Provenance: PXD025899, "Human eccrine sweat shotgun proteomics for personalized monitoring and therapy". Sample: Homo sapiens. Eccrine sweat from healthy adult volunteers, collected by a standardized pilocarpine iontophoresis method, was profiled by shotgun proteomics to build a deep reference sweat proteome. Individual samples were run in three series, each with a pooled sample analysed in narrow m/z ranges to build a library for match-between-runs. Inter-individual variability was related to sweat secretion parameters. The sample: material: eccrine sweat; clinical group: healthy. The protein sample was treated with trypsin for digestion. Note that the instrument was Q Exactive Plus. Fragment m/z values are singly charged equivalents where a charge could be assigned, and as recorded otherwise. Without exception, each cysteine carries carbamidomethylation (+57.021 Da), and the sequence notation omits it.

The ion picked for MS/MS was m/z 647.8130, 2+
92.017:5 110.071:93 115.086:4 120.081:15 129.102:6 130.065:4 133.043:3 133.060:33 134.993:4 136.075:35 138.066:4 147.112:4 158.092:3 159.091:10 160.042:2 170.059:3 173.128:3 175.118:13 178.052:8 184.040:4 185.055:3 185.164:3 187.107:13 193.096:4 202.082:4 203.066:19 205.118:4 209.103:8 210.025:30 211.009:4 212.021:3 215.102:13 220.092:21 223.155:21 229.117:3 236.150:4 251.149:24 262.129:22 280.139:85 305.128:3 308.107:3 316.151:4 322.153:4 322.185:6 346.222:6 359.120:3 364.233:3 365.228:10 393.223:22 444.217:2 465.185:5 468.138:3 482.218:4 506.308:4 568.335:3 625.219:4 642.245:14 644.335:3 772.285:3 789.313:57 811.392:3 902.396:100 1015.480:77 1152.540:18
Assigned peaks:
y1 +R: 175.118
y2 +F: 322.185
y3 +C: 482.218
y4 +C: 642.245
y5 +F: 789.313
y6 +I: 902.396
y7 +L: 1015.480
y8 +H: 1152.540
b3 +AAH: 280.139
b4 +L: 393.223
b5 +I: 506.308
y1-NH3: 158.092
y3-NH3: 465.185
y4-NH3: 625.219
y5-NH3: 772.285
b3-H2O: 262.129
a2: 115.086
a4: 365.228
internal AH: 209.103
internal HL-CO: 223.155
internal HL: 251.149
internal FC: 308.107
internal HLI: 364.233
internal FCC: 468.138
immonium H: 110.071
immonium F: 120.081
immonium C(cam): 133.043
Candidates, best first:
1) AAHLIFCCFR, probability 0.99
Modifications: only the fixed ones | Formula: C58H87N17O13S2 | Calculated monoisotopic mass: 1293.6111 Da | Precursor mass error: +0.3 ppm | Explained intensity: 69% | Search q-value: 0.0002 | Species: Homo sapiens | Precursor neutral mass: 1293.611 Da